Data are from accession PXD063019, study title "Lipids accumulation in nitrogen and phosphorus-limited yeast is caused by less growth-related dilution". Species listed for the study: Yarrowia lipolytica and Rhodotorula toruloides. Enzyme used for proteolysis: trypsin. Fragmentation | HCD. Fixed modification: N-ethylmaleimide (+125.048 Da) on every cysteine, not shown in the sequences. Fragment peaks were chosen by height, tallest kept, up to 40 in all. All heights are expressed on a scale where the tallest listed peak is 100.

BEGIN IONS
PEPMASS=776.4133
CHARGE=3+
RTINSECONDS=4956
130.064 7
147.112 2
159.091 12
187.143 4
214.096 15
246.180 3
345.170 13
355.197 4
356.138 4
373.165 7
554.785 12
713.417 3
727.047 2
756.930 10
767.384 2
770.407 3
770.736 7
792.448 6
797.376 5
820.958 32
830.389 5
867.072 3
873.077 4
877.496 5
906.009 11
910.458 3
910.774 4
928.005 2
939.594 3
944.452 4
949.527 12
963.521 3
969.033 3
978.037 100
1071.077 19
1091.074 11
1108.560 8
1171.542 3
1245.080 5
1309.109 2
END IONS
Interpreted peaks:
mz,ion
147.112,y1
246.180,y2
939.594,y8
713.417,y12++
756.930,y13++
792.448,y14++
820.958,y15++
877.496,y16++
906.009,y17++
949.527,y18++
978.037,y19++
1071.077,y20++
373.165,b2
1091.074,b20++
969.033,y19-H2O++
797.376,b8-H2O
345.170,a2
770.407,prec-H2O+++
770.736,prec-NH3+++
159.091,W immonium
First choice: WWGSGLGASAWTQPVREIVVK - 99%
Modifications: none
Formula: C109H163N29O28
Theoretical neutral mass: 2326.2222 Da
Error: -1.8 ppm
Order not fixed by the main ion series: A10-Q13, P14-V19